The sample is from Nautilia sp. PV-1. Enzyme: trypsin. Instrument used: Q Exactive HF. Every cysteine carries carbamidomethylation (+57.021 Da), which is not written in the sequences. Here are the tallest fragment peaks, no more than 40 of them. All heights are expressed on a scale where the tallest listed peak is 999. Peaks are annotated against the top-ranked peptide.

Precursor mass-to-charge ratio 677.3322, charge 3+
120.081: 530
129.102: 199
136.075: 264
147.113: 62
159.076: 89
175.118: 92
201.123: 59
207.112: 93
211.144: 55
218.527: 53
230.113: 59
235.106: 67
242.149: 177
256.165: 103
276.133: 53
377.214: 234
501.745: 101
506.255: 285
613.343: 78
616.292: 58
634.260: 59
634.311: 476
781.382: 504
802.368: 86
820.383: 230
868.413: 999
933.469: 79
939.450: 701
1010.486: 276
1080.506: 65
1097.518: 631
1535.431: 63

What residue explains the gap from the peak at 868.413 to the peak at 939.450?
The distance between the peaks is 71.037, which fits the residue mass of alanine (A), 71.037.

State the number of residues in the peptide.
It has 19 residues.

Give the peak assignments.
868.413 (y7), 939.450 (y8), 1097.518 (y10), 120.081 (F immonium), 781.382 (y6), 634.311 (y5), 506.255 (y4), 1010.486 (y9), 377.214 (y3), 820.383 (b8), 242.149 (internal-IQ), 256.165 (b3), 207.112 (internal-SF-CO), 175.118 (y1), 159.076 (internal-SA), 802.368 (b8-H2O), 933.469 (b9), 235.106 (internal-SF), 230.113 (internal-SAA), 201.123 (internal-IS), 276.133 (internal-FQ)

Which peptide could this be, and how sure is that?
AAIQSDSFISAASFQETTR (confidence 0.99)

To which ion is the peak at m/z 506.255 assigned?
The peak at m/z 506.255 belongs to y4, i.e. the last 4 residues (ETTR), charge 1+.

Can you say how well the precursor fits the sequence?
The error is -0.2 ppm, given a calculated m/z of 677.3324.

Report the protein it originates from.
DNA-directed RNA polymerase subunit beta' (rpoC, B9L7J7, Nautilia profundicola), residues 1436 to 1454.

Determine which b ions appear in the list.
b3, b8 and b9.